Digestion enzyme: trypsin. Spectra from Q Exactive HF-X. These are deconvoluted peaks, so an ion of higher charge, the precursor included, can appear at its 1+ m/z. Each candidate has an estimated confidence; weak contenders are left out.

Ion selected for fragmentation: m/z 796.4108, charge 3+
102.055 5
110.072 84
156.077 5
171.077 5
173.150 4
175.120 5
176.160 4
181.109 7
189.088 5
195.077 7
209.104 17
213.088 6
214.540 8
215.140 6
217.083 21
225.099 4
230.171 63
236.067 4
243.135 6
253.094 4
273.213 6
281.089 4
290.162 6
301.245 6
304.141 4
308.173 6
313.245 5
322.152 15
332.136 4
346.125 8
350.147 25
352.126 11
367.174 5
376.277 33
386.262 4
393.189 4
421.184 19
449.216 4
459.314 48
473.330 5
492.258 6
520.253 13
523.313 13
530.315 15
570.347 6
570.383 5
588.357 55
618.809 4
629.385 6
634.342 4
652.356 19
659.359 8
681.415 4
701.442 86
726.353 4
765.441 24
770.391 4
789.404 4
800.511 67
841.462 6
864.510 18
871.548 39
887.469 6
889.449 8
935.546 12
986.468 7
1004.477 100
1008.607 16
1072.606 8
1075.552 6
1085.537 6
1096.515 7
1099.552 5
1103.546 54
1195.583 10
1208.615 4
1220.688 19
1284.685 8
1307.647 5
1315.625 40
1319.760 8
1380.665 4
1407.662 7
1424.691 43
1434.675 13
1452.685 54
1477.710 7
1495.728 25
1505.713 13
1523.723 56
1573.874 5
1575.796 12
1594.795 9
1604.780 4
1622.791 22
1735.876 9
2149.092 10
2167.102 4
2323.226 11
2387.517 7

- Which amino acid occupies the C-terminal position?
  K = lysine.

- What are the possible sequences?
  TDEEGK(+229.16)DVPDHAVLEM(+15.99)K(+229.16) - secure, 99%

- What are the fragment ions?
  1004.477 [b7], 701.442 [y4-CH4SO], 110.072 [imm H], 800.511 [y5-CH4SO], 230.171 [tag ion], 1523.723 [b12], 588.357 [y3-CH4SO], 1103.546 [b8], 1452.685 [b11], 459.314 [y2-CH4SO], 1424.691 [a11], 1315.625 [b10], 871.548 [y6-CH4SO], 376.277 [y1], 1495.728 [a12], 350.147 [internal-PDH], 765.441 [y4], 1622.791 [b13], 217.083 [b2], 1220.688 [y9-CH4SO], 421.184 [internal-PDHA], 652.356 [y3], 864.510 [y5], 209.104 [internal-HA], 1008.607 [y7-CH4SO], 530.315 [internal-GK(+229.16)D], 523.313 [y2], 520.253 [internal-PDHAV], 1434.675 [b11-H2O], 1505.713 [b12-H2O], 935.546 [y6], 1735.876 [b14], 1594.795 [a13], 1284.685 [y9], 346.125 [b3], 1319.760 [y10-CH4SO], 659.359 [internal-EGK(+229.16)D], 889.449 [b6], 1072.606 [y7], 181.109 [internal-HA-CO], 986.468 [b7-H2O], 213.088 [internal-PD], 1085.537 [b8-H2O], 629.385 [internal-GK(+229.16)DV], 215.140 [internal-LE-CO], 308.173 [internal-HAV], 1075.552 [a8], 243.135 [internal-LE], 189.088 [a2], 102.055 [imm E], 634.342 [y3-H2O], 449.216 [internal-VPDH], 253.094 [internal-DH], 225.099 [internal-DH-CO], 1604.780 [b13-H2O]

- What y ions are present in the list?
  y1, y2, y3, y4, y5, y6, y7 and y9.